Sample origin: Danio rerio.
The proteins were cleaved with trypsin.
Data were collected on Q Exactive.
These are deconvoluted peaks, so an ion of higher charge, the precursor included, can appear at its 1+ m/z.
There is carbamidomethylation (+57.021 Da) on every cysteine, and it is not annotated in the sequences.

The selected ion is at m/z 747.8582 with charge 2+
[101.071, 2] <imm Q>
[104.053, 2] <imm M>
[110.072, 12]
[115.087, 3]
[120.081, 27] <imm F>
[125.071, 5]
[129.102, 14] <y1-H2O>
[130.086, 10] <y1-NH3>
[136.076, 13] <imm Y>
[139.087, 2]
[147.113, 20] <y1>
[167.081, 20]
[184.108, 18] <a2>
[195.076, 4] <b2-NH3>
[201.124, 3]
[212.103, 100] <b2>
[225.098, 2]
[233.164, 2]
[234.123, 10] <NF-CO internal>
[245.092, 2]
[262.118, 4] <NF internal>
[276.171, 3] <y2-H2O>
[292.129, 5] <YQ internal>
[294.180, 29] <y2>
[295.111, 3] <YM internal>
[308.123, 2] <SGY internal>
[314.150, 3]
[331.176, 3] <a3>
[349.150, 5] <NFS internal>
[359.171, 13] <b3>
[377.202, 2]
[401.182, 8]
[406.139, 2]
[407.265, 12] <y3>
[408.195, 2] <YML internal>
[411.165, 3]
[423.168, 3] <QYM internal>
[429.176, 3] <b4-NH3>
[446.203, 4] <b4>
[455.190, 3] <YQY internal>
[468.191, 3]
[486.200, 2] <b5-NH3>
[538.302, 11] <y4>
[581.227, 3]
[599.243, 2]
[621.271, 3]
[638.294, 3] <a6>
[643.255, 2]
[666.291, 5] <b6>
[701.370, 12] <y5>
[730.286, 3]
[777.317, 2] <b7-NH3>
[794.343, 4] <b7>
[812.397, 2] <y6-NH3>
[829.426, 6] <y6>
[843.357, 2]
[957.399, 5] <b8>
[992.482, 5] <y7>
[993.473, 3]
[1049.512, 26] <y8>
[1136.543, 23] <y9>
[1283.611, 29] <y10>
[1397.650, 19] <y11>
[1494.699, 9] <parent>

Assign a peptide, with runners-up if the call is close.
PNFSGYQYMLFK
Probability correct: 99%
Next best: none in contention